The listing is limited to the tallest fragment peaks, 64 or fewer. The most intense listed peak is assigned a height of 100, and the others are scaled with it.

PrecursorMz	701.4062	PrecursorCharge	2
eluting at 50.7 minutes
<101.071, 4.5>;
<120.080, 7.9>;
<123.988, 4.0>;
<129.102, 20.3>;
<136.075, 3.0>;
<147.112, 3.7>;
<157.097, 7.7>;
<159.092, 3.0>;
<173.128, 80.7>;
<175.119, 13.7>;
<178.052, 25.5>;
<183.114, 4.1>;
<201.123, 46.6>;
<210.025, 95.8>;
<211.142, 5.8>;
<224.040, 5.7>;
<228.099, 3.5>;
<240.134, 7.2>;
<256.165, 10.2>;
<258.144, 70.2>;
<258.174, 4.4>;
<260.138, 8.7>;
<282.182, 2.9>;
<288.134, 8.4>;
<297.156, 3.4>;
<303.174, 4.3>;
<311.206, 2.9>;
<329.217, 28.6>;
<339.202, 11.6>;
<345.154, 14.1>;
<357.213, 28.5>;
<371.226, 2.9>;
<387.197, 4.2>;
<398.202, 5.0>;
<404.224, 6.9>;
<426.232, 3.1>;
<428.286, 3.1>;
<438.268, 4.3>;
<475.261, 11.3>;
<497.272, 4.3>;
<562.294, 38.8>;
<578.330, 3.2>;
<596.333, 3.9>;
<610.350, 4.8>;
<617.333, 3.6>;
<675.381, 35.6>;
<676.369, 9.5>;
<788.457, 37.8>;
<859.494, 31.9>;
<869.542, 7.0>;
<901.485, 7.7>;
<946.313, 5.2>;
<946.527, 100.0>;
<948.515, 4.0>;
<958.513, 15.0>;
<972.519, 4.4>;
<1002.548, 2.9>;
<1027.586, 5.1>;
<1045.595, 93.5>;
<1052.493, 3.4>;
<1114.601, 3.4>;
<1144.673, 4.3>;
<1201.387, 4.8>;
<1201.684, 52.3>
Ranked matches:
1. TVGVVSALLSATQR (almost certain)
Calculated monoisotopic mass: 1400.7987 Da | Error: -0.6 ppm | Bond coverage: 12 of 13 | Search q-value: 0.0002 | Measured neutral mass: 1400.798 Da
Assigned peaks:
m/z 946.527: y9
m/z 1045.595: y10
m/z 173.128: a2
m/z 258.144: b3
m/z 1201.684: y12
m/z 201.123: b2
m/z 562.294: y5
m/z 788.457: y7
m/z 675.381: y6
m/z 859.494: y8
m/z 329.217: a4
m/z 357.213: b4
m/z 129.102: int VG-28
m/z 175.119: y1
m/z 339.202: b4-18
m/z 475.261: y4
m/z 256.165: int VGV
m/z 157.097: int VG
m/z 240.134: b3-18
m/z 404.224: y3
m/z 1027.586: y10-18
m/z 101.071: immonium Q
m/z 303.174: y2
m/z 1144.673: y11
m/z 438.268: b5-18
m/z 387.197: y3-17
m/z 183.114: b2-18
m/z 596.333: b7-18
m/z 371.226: int VSAL

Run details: Proteins were digested with trypsin. These spectra were measured on Q Exactive HF.